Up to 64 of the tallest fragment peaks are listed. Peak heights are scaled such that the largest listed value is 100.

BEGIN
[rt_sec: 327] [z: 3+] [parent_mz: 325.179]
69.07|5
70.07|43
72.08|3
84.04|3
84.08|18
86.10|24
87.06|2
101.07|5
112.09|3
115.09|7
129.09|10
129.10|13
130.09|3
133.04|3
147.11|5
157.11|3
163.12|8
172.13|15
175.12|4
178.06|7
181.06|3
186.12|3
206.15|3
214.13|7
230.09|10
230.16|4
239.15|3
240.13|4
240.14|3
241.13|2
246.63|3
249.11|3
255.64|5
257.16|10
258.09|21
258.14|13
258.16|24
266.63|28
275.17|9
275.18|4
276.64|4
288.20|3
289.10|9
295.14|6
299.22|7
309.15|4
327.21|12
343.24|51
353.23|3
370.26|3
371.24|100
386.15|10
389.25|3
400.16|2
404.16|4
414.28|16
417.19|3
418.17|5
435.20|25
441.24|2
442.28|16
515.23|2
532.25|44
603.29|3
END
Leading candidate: RTIAPC[Carbamidomethyl]QK (confident)
Mods: carbamidomethylation on C6
Elemental formula: C40H72N14O12S
Calculated monoisotopic mass: 972.5175 Da
Share of listed intensity explained: 78%
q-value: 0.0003
Protein's organism: Mus musculus
Assigned peaks:
371.24 b_3
343.24 a_3
532.25 y_4
70.07 imm(P)
266.63 y_4++
435.20 y_3
86.10 imm(L/I)
258.16 b_2
258.09 internal PC[Carbamidomethyl]
84.08 imm(K-NH3)
442.28 b_4
414.28 a_4
258.14 y_2-NH3
129.10 y_1-H2O
386.15 internal PC[Carbamidomethyl]Q
230.09 internal PC[Carbamidomethyl]-CO
257.16 y_2-H2O
275.17 y_2
289.10 internal C[Carbamidomethyl]Q
147.11 y_1
418.17 y_3-NH3
101.07 imm(Q)
230.16 a_2
240.14 b_2-H2O
133.04 imm(C(cam))
186.12 b_3++
112.09 imm(R-NH3)
130.09 y_1-NH3
84.04 imm(Q-NH3)
353.23 b_3-H2O
417.19 y_3-H2O
603.29 y_5
515.23 y_4-NH3
241.13 b_2-NH3

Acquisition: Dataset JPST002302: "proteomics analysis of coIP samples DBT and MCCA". Sample origin: Mus musculus. Sample details: genotype: wild type; treatment: anti-MCCA antibody pull-down. Enzyme: trypsin. MS/MS on Q Exactive, fragmentation by HCD.